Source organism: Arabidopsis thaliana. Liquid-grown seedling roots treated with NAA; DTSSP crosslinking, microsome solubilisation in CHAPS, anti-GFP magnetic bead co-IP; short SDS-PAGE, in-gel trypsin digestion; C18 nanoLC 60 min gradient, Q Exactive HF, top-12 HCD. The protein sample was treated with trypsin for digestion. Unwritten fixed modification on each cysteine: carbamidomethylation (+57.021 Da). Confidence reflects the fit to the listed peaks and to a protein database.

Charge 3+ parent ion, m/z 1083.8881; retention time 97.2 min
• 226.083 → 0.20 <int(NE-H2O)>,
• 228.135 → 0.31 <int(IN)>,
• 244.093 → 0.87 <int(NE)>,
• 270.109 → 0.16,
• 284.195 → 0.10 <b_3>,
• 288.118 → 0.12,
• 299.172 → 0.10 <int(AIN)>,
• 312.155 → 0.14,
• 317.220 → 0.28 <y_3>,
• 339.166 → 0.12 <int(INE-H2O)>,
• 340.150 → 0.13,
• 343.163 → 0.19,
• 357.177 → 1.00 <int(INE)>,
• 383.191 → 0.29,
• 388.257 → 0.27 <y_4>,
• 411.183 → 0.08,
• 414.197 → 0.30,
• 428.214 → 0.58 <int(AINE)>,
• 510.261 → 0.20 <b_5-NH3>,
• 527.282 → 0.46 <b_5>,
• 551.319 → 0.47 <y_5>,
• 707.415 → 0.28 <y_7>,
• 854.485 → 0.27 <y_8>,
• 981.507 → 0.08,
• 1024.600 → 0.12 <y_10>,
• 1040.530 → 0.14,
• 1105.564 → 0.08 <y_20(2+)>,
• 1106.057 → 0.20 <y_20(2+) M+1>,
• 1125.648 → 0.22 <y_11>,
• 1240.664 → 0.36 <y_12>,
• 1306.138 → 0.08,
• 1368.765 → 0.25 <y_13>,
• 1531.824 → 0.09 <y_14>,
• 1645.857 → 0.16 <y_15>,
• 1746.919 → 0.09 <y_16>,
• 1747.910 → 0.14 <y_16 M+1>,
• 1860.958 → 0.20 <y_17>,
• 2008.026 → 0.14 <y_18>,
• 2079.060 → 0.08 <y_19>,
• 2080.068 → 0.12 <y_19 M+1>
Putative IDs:
1) VAINEIAESIMAFNTNYKDTGLFGVYAVAK (99%)
Modifications: none
Elemental formula: C148H229N35O45S
Monoisotopic mass: 3248.6428 Da
Error: -0.1 ppm
Measured neutral mass: 3248.642 Da
Order not shown by the fragments: V1-I3, N4-E5, I6-I10, G21-L22, G24-V25, V28-K30